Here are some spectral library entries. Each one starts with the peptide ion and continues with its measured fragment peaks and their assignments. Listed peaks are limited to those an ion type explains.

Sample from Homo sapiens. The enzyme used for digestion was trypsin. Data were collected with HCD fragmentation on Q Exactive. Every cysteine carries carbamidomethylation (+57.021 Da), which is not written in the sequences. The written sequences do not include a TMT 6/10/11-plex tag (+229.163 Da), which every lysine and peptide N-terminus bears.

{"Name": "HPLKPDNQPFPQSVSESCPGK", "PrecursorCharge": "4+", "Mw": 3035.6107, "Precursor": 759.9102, "mass_to_charge": [530.350, 816.967, 694.906, 230.170, 433.298, 367.229, 295.140, 376.275, 690.380, 467.816, 265.679, 777.410, 226.119, 573.853, 463.608, 993.493, 313.150, 133.043, 964.035, 929.524, 217.081, 1022.565, 934.619, 743.431, 568.402, 630.874, 339.234, 808.958, 994.476, 808.451, 495.961, 1388.791, 1632.914, 906.448, 544.978, 577.363, 198.124], "rel": [999, 511, 388, 363, 264, 244, 154, 151, 146, 143, 140, 134, 127, 122, 111, 93, 80, 75, 74, 71, 69, 65, 63, 61, 61, 60, 57, 53, 50, 48, 43, 38, 29, 22, 21, 18, 18], "annotation": ["y3", "b10^2", "b8^2", "tag ion", "y2", "b1", "internal PQS-H2O", "y1", "y4", "b4^2", "y3^2", "y5", "internal QP", "b6^2", "b8^3", "y7", "internal PQS", "imm(C(cam))", "b13-H2O^2", "b12^2", "internal SE", "b14^2", "b4", "b9^2", "internal PLK", "b7^2", "a1", "b10-NH3^2 M+1", "y16-H2O^2", "b10-NH3^2", "b9^3", "b8", "b10", "y6", "b10^3", "b3", "internal QP-CO"]}
How sure: 99%

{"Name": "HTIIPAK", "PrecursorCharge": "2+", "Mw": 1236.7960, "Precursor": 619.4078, "mass_to_charge": [230.171, 544.368, 581.362, 468.279, 376.277, 367.231, 694.447, 657.454, 110.072, 339.235, 871.586, 563.352, 450.268, 770.530, 553.368, 447.316, 440.284, 387.244, 676.436], "rel": [999, 968, 297, 260, 258, 246, 209, 173, 148, 137, 117, 86, 59, 59, 57, 46, 21, 20, 18], "annotation": ["tag ion", "y3", "b3", "b2", "y1", "b1", "b4", "y4", "imm(H)", "a1", "y6", "b3-H2O", "b2-H2O", "y5", "a3", "y2", "a2", "b5-H2O^2", "b4-H2O"]}
How sure: 99%

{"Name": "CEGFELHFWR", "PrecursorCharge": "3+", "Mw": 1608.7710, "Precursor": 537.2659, "mass_to_charge": [110.072, 120.081, 230.171, 576.266, 508.268, 852.378, 133.043, 723.334, 645.327, 175.120, 102.056, 695.340, 361.199, 390.202, 323.168, 519.244, 285.133, 824.381, 246.127, 758.419, 257.140, 965.467, 344.173, 491.245, 306.161, 251.150, 887.449, 158.093, 628.300, 334.155, 159.092, 380.192], "rel": [999, 726, 639, 631, 600, 485, 441, 405, 384, 312, 281, 269, 213, 212, 203, 202, 201, 190, 118, 111, 108, 104, 102, 94, 90, 83, 68, 65, 60, 59, 57, 39], "annotation": ["imm(H)", "imm(F)", "tag ion", "b3", "y3", "b5", "imm(C(cam))", "b4", "y4", "y1", "imm(E)", "a4", "y2", "b1", "y4^2", "b2", "internal HF", "a5", "y3-NH3^2", "y5", "internal HF-CO", "b6", "y2-NH3", "a2", "internal FW-CO", "internal LH", "y6", "y1-NH3", "y4-NH3", "internal FW", "imm(W)", "internal ELH"]}
How sure: 99%

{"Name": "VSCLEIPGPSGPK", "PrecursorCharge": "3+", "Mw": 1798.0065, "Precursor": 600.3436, "mass_to_charge": [818.427, 230.170, 329.239, 473.329, 530.350, 617.383, 576.301, 301.244, 689.385, 376.275, 868.510, 357.721, 771.455, 790.434, 434.757, 714.436, 155.081, 931.514, 661.392, 548.309, 416.274, 157.097, 237.168, 903.513, 102.055, 224.103, 386.228, 185.092, 242.114, 167.082], "rel": [999, 704, 467, 462, 395, 357, 341, 268, 261, 243, 242, 231, 230, 217, 185, 178, 158, 136, 110, 86, 78, 73, 71, 70, 68, 63, 62, 61, 54, 36], "annotation": ["b5", "tag ion", "b1", "y2", "y3", "y4", "b3", "a1", "b4", "y1", "y7", "y5^2", "y6", "a5", "y7^2", "y5", "internal PG", "b6", "a4", "a3", "b2", "internal PS-CO", "y2^2", "a6", "imm(E)", "internal GPS-H2O", "y6^2", "internal PS", "internal GPS", "internal PS-H2O"]}
How sure: 99%

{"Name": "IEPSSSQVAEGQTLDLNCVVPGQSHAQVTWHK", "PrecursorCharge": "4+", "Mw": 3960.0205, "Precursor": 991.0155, "mass_to_charge": [802.931, 958.506, 1057.576, 1604.856, 472.298, 800.464, 1128.614, 376.277, 513.336, 1257.657, 230.171, 743.416, 852.464, 1098.631, 699.416, 656.384, 830.446, 374.150, 1027.592, 275.082, 201.088, 1314.677, 794.423, 725.408, 812.438, 578.268, 930.507, 101.072, 343.255, 283.141, 1322.722, 940.495, 1029.588, 216.099, 186.088, 260.107, 754.403, 1235.691, 507.230, 982.015, 1442.739, 330.166, 110.072, 487.219, 661.862, 232.112, 793.921, 618.351, 1010.564], "rel": [999, 816, 522, 520, 462, 371, 365, 346, 318, 313, 260, 229, 220, 212, 203, 175, 158, 153, 144, 139, 130, 126, 123, 120, 116, 114, 112, 105, 104, 100, 96, 91, 91, 90, 89, 89, 84, 84, 83, 82, 70, 69, 69, 68, 66, 66, 66, 65, 64], "annotation": ["y12^2", "b7", "b8", "y12", "b2", "y4", "b9", "y1", "y2", "b10", "tag ion", "b5", "y13^2", "y7", "y3", "b4", "b6", "internal NCV", "y6", "internal NC", "internal AE", "b11", "y12-NH3^2", "b5-H2O", "b6-H2O", "internal PGQSHA", "a7", "imm(Q)", "b1", "internal PGQ", "y9", "b7-H2O", "a8", "internal SQ", "internal GQ", "internal CV", "y11^2", "y8", "internal PGQSH", "y15^2", "b12", "internal TLD", "imm(H)", "internal PSSSQ", "y9^2", "internal CV-CO", "y12-H2O^2", "y8^2", "y6-NH3"]}
How sure: 99%